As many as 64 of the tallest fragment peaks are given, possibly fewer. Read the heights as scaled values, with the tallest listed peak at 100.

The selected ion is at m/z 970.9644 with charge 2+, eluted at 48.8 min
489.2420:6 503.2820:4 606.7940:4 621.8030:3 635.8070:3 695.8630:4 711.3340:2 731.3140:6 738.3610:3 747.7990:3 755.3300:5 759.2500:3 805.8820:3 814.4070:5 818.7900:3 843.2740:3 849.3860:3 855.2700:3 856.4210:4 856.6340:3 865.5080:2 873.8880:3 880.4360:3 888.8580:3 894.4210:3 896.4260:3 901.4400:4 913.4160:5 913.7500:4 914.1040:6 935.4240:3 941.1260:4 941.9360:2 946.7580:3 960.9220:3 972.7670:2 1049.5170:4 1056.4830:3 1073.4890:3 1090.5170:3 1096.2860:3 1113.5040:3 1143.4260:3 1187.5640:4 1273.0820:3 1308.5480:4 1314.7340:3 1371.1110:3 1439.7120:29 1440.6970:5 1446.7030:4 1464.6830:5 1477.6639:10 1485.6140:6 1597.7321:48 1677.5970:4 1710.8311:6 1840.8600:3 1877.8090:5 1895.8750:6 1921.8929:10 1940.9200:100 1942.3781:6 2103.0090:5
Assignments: 814.4070 is y8, 901.4400 is y9, 1187.5640 is y12, 1597.7321 is y16, 1710.8311 is y17, 894.4210 is b9-H2O, 1477.6639 is b15-H2O, 1940.9200 is precursor
Peptide matches:
* TELPSPESAQSPSPSGDVR: 90%
Modifications: none; Molecular formula: C80H129N23O33; Explained intensity: 43%; Cleavages seen: 5 of 18; Measured neutral mass: 1939.914 Da; Residues the ladder does not order: T1-E2, P4-E7, S8-Q10, P12-R19

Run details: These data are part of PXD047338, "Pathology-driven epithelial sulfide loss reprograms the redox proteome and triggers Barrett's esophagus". This sample is of Homo sapiens origin. Proteolysis was carried out with trypsin. Instrument | timsTOF Pro 2.